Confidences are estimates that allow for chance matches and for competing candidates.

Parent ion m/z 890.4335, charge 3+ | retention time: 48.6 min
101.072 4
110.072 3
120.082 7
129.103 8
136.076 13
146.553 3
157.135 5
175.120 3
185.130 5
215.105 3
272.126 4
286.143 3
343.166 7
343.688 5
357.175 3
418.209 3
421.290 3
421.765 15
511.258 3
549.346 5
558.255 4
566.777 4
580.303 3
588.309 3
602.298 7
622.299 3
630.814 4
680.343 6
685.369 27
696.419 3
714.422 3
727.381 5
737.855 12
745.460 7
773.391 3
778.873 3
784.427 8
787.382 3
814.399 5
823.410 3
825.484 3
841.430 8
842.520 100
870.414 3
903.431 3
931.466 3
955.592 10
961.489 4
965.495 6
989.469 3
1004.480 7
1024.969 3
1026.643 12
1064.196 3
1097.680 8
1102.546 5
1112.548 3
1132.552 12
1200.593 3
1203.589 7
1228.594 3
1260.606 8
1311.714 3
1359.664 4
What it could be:
#1 EKLDDAVAM(ox)IIYDNMM(ox)VPGINER (0.85)
PTMs: oxidation on M9 and oxidation on M16
Precursor mass error: +9.0 ppm
Explained intensity: 16%
Neutral mass: 2668.279 Da
Peaks accounted for: 175.12 is y1, 418.21 is y3, 588.31 is y5, 685.37 is y6, 784.43 is y7, 931.47 is y8, 989.47 is b9, 1102.55 is b10, 286.14 is y5-NH3 2+, 136.08 is imm(Y)
Apparently also in the isolation window: TIHDLFNYQAGVDVAAIPPLLQFK (3+, m/z 890.82): 727.38 is b6, 745.46 is y6, 841.43 is b7, 842.52 is y7, 1026.64 is y9, 1097.68 is y10, 1132.55 is b9, 1203.59 is b10, 1260.61 is b11

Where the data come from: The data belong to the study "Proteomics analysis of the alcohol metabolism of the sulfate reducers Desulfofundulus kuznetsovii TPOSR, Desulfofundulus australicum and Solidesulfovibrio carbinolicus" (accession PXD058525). Conditions of this sample: material: cells; genotype: wild type; treatment: electron donor: methanol; dose: 20 mM; medium: sulfate basal medium with cobalt and vitamin B12; time: mid-exponential phase. For digestion, trypsin was used. These are HCD spectra acquired on Orbitrap Exploris 480.